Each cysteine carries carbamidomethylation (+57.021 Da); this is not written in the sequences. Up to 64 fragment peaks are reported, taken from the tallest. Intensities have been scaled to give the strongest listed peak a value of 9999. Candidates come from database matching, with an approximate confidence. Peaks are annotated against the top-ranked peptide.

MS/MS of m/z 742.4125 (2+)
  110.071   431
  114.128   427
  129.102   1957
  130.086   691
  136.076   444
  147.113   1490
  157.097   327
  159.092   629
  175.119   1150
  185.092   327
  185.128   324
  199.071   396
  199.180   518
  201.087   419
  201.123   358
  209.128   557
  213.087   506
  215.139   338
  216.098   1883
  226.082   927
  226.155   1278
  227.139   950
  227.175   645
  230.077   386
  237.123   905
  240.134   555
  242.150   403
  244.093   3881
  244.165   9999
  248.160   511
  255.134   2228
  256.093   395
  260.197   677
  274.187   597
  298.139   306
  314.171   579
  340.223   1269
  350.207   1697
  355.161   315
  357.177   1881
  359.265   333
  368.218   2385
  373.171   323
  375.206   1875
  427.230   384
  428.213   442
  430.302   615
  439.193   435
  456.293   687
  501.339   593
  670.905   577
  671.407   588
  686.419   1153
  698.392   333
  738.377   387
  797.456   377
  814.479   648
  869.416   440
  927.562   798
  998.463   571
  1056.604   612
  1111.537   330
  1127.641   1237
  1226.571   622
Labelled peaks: 147.113 (y1), 260.197 (y2), 359.265 (y3), 430.302 (y4), 501.339 (y5), 686.419 (y7), 814.479 (y8), 927.562 (y9), 1056.604 (y10), 1127.641 (y11), 244.093 (b2), 357.177 (b3), 428.213 (b4), 129.102 (y1-H2O), 130.086 (y1-NH3), 797.456 (y8-NH3), 226.082 (b2-H2O), 216.098 (a2), 242.150 (AAV internal), 314.171 (EIA internal), 427.230 (LQGQ internal)
Best hit: NEIAELQGQAAVLK (very strong, 99%)
Modified residues: none
Mass error: +4.2 ppm
Bond coverage: 11 of 13
From protein: Ninein (NIN, Q8N4C6)
Protein's organism: Homo sapiens
Neutral mass: 1482.810 Da

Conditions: The sample analysed here came from Homo sapiens. The sample: clinical group: histologically normal; time: adult; material: CD8+ T cells; extract: basic reversed-phase peptide fractionation; method: basic reversed-phase fractionation, LTQ Orbitrap Elite; fraction: 05. The peptides result from digestion with trypsin. Fragmentation method: HCD.